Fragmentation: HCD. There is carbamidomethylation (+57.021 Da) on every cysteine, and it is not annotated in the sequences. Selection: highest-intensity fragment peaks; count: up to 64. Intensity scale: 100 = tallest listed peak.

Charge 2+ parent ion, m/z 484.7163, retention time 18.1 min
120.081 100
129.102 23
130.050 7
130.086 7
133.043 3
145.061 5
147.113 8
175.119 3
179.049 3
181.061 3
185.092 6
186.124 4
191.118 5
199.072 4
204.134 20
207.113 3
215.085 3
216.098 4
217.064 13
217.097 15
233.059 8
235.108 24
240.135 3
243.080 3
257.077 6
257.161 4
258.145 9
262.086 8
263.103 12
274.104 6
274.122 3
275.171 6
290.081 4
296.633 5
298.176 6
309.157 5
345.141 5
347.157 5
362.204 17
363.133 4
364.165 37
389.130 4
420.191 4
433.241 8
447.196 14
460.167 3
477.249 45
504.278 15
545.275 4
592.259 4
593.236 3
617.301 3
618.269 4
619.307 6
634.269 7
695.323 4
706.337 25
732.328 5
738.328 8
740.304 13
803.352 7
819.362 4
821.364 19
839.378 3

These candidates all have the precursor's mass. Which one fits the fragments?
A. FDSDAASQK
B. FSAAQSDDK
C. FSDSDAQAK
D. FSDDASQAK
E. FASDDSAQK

Chosen: A (FDSDAASQK).

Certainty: fairly high
Interpreted peaks:
120.081 immonium F
129.102 y1-H2O
130.086 y1-NH3
147.113 y1
216.098 int. SQ
235.108 a2
257.161 y2-H2O
258.145 y2-NH3
263.103 b2
274.104 int. SDA
275.171 y2
345.141 int. SDAA
362.204 y3
389.130 int. DSDA
433.241 y4
504.278 y5
619.307 y6
706.337 y7
803.352 y8-H2O
821.364 y8